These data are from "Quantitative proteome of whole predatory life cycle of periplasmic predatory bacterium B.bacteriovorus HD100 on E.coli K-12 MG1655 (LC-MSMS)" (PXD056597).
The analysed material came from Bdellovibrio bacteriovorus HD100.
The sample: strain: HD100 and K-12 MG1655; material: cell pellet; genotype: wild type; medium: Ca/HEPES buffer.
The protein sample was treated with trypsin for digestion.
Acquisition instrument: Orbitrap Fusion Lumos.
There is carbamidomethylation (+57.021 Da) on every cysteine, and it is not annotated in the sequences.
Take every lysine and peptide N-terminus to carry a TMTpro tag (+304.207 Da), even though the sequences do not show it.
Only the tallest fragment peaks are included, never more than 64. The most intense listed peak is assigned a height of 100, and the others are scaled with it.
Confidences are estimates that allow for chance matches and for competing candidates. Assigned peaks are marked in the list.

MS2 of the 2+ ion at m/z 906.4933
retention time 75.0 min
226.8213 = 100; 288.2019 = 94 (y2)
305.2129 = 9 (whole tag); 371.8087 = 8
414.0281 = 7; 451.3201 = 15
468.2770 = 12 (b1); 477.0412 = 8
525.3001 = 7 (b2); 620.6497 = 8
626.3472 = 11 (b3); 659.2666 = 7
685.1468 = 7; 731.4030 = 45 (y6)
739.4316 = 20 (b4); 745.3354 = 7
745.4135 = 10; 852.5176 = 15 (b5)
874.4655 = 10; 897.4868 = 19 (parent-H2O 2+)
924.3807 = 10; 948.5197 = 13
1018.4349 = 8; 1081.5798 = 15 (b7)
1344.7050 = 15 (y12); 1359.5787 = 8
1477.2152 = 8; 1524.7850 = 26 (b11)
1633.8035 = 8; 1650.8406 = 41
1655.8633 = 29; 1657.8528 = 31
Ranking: {"YGTILNDNTLDIR": "50%", "YGTIINDNTLDIR": "50%"}
The sequence fits with Ile and with Leu.
Precursor neutral mass: 1810.972 Da